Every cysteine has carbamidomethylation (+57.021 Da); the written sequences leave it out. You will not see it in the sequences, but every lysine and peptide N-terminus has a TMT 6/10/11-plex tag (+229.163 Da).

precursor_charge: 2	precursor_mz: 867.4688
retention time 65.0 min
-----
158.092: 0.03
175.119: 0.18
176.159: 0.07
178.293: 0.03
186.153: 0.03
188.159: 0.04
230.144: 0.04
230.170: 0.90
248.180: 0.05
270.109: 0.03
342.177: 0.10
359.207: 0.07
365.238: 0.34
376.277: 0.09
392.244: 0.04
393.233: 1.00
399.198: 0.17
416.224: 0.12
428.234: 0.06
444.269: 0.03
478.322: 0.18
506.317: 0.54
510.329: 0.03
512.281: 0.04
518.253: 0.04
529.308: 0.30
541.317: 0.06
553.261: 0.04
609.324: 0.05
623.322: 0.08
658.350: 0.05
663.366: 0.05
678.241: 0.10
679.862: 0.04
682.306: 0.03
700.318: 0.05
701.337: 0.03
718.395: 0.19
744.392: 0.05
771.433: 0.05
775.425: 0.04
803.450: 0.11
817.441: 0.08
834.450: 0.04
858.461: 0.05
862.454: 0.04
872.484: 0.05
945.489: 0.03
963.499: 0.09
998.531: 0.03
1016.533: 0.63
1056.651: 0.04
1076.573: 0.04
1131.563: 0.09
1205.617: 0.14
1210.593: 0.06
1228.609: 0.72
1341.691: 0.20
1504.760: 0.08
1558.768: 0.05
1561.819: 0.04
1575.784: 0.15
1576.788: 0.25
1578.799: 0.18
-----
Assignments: y1 175.119, y3 359.207, y4 416.224, y5 529.308, y6 658.350, y7 771.433, y8 872.484, y10 1016.533, y11 1131.563, y12 1228.609, y13 1341.691, b1 393.233, b2 506.317, b4 718.395, b5 775.425, b6 862.454, b7 963.499, b8 1076.573, b9 1205.617, y1-NH3 158.092, y3-NH3 342.177, y4-NH3 399.198, y5-NH3 512.281, y8-NH3^2+ 428.234, y10-H2O 998.531, y12-H2O 1210.593, b7-H2O 945.489, a1 365.238, a2 478.322, a6 834.450, precursor-H2O^2+ 858.461, internal-PDG 270.109, tag ion 230.170
Suggested sequence: YLPDGSTIEIGPSR
Assignment confidence: firm
Chemical formula: C74[13C]4H125N18[15N]O25 | Calculated monoisotopic mass: 1732.9199 Da | Precursor error: +1.8 ppm | Intensity explained: 76% | Bonds covered: 12 of 13 | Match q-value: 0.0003 | Measured neutral mass: 1732.923 Da | Residues whose order the peaks leave open: P12-S13

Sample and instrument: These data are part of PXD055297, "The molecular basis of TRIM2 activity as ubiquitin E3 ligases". Species listed for the study: Homo sapiens and Mus musculus. Experimental condition: method: TMT isobaric labelling, high pH reversed-phase fractionation, nanoLC-MS/MS DDA; fraction: fraction 11. Digestion enzyme: trypsin. Acquired with HCD fragmentation.